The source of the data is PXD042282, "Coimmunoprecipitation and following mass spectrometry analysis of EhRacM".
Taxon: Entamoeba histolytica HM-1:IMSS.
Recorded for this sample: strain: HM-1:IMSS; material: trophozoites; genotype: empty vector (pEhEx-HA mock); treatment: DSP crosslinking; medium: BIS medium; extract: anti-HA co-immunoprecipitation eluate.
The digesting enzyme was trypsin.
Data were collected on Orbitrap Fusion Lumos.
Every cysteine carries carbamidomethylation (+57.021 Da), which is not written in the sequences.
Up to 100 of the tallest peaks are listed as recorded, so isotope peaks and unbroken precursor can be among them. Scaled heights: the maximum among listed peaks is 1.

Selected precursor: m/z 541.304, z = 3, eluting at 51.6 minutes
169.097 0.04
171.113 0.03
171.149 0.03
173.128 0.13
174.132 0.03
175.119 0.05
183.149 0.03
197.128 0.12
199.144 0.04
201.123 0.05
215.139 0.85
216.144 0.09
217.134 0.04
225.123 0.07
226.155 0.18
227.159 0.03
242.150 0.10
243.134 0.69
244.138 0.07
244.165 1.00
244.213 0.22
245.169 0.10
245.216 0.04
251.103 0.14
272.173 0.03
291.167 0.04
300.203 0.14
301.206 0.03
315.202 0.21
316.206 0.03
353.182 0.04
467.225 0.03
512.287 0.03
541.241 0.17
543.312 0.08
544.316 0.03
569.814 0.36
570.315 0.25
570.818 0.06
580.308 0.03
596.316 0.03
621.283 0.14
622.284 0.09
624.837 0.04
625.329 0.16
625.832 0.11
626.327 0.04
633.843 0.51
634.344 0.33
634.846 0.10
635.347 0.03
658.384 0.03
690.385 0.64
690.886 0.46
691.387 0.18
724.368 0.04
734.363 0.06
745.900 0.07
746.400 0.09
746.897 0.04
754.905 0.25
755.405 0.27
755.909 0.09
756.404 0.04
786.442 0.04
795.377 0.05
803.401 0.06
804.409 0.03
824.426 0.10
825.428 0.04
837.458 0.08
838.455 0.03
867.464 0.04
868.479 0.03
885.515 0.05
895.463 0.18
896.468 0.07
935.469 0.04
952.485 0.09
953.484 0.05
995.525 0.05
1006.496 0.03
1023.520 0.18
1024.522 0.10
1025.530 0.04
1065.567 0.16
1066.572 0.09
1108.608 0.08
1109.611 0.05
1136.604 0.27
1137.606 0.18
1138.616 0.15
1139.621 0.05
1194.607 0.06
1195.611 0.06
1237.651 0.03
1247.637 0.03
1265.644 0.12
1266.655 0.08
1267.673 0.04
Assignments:
ion	m/z
y2 +PK	244.17
y3 +A	315.20
y5 +VE	543.31
y11^2+	569.81
y12^2+ +Q	633.84
y13^2+ +I	690.39
y14^2+ +E	754.91
b2 +LE	243.13
y2-18	226.16
y12-18^2+	624.84
y12-17^2+	625.33
y14-18^2+	745.90
b2-18	225.12
b6-18	580.31
a2	215.14
internal AP	169.10
internal GI	171.11
internal IQ	242.15
a2 iso1	216.14
y2-18 iso1	227.16
b2 iso1	244.14
y2 iso1	245.17
y3 iso1	316.21
y5 iso1	544.32
y11^2+ iso1	570.32
y11^2+ iso2	570.82
y12-17^2+ iso1	625.83
y12-17^2+ iso2	626.33
y12^2+ iso1	634.34
y12^2+ iso2	634.85
y12^2+ iso3	635.35
y13^2+ iso1	690.89
y13^2+ iso2	691.39
y14-18^2+ iso1	746.40
y14-18^2+ iso2	746.90
y14^2+ iso1	755.41
y14^2+ iso2	755.91
y14^2+ iso3	756.40
Proposed peptide: LEIQGGIRPDVEAPK - very strong, 99%
PTMs: none | Share of listed intensity explained: 62% | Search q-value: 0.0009 | Source protein: Uncharacterized protein (EHI_123280, C4MAL8) | Taxon: Entamoeba histolytica | Order taken from the database: G5-D10, V11-E12, P14-K15